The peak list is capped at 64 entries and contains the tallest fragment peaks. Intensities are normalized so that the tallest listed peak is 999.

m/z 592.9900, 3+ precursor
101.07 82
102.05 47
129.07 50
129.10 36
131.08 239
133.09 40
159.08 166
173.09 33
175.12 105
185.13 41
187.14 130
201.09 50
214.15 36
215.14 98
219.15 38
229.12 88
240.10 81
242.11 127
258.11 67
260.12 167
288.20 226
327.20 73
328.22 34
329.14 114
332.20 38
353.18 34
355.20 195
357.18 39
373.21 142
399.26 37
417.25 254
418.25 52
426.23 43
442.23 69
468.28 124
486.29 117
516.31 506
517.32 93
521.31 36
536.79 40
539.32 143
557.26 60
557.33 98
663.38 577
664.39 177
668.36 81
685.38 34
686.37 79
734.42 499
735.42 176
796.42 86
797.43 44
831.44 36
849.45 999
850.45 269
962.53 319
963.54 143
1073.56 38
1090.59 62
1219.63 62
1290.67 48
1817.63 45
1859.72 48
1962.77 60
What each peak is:
ion	m/z
y(3)++	173.09
y(1)	175.12
y(2)	288.20
y(3)-H2O	327.20
y(11)++ or b(3)-H2O	668.36
y(7)-H2O	831.44
y(7)	849.45
y(7) 13C	850.45
y(8)	962.53
y(8) 13C	963.54
Assignment: [iTRAQ8plex]-HEDELYLLDGIR, probability 98%
Modifications: an iTRAQ 8-plex tag on the N-terminus | Elemental formula: C72[13C]7H125N20[15N]O25 | Monoisotopic mass: 1775.9361 Da | Mass error: +6.8 ppm | Backbone bonds with an ion: 5 of 11 | Measured neutral mass: 1775.948 Da | Order not fixed by the main ion series: H1-E4, Y6-D9

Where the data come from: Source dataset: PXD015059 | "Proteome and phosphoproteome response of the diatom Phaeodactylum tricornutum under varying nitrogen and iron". Taxonomy: Phaeodactylum tricornutum. These spectra were measured on LTQ Orbitrap Velos. The fragment scans are low resolution (about ±0.5 m/z).